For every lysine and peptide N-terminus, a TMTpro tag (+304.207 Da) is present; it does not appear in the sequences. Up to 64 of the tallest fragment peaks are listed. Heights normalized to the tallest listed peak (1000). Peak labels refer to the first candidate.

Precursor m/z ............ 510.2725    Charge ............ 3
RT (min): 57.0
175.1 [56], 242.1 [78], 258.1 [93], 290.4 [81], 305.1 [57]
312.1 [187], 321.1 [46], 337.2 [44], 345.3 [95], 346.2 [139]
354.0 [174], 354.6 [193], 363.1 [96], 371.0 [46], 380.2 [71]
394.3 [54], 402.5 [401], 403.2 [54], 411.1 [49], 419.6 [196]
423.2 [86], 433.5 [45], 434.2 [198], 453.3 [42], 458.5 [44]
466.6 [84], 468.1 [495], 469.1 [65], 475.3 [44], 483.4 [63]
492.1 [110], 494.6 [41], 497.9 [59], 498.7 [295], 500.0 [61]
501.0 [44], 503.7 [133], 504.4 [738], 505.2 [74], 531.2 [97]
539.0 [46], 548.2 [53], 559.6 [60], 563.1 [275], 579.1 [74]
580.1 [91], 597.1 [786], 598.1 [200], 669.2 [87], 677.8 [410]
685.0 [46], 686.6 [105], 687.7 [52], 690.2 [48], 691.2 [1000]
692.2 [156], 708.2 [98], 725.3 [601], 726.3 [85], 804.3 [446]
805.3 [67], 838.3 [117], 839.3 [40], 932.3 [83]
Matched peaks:
- b3, 691.2
- y5, 597.1
- p-H2O³⁺, 504.4
- y6, 725.3
- y4, 468.1
- b4, 804.3
- b9²⁺, 677.8
- b2, 563.1
- y5 iso1, 598.1
- b1, 434.2
- y7²⁺, 419.6
- y2, 312.1
- b3 iso1, 692.2
- b3²⁺, 346.2
- y7, 838.3
- y6-NH3, 708.2
- b6²⁺, 531.2
- y6²⁺, 363.1
- y5-NH3, 580.1
- b9-NH3²⁺ or b9-H2O²⁺, 669.2
- y6 iso1, 726.3
- b5²⁺, 466.6
- b5, 932.3
- b4 iso1, 805.3
- y4 iso1, 469.1
- b7²⁺, 559.6
- y1, 175.1
- y9²⁺, 548.2
- y3, 411.1
- y7 iso1, 839.3
Rank 1: EEQLQEGVHR
Reliability: 99%
Also possible: none
Modifications: only the fixed ones | Elemental formula: C58[13C]7H106N18[15N]2O22 | Error: -0.6 ppm | Bonds covered: 9 of 9

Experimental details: The sample analysed here came from Homo sapiens. Sample conditions: strain: THP-1; material: cells, anti-FLAG immunoprecipitate; treatment: anti-FLAG pull-down; mixed bait: parental, FLAG-KANSL2, FLAG-KANSL3, FLAG-KAT8. Protease: trypsin. MS/MS on Orbitrap Fusion Lumos, fragmentation by CID. Low-resolution MS/MS; allow 0.5 m/z on fragment masses.